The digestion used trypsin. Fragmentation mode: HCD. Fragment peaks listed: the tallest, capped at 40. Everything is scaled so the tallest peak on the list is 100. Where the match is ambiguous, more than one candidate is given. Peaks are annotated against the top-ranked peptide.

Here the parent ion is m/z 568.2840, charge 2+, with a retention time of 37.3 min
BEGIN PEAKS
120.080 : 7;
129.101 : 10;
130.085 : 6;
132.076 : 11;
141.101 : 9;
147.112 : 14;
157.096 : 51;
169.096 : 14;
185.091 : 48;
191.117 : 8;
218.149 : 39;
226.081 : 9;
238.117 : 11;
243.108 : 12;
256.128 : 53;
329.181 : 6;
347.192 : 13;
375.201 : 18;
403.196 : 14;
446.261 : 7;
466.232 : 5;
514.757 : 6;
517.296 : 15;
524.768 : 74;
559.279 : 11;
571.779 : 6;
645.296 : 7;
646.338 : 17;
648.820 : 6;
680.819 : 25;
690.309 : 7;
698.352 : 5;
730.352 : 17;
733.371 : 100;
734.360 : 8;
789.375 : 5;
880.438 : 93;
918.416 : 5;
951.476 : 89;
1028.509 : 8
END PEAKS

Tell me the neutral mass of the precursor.
1134.553 Da, the result of (m/z minus 1.00728) times 2.

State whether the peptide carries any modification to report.
No modification to report.

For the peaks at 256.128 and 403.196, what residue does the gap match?
Gap: 147.068 | Match: phenylalanine (F) | Residue mass: 147.068

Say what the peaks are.
147.11	y1
218.15	y2
347.19	y3
446.26	y4
517.30	y5
646.34	y6
733.37	y7
880.44	y8
951.48	y9
524.77	y10^2
185.09	b2
256.13	b3
403.20	b4
690.31	b7
789.38	b8
918.42	b9
129.10	y1-H2O
130.09	y1-NH3
329.18	y3-H2O
238.12	b3-H2O
157.10	a2
375.20	a4
559.28	precursor-H2O^2
141.10	internal PA-CO
169.10	internal PA
120.08	immonium F

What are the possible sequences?
SPAFSEAVEAK (prob. 99%)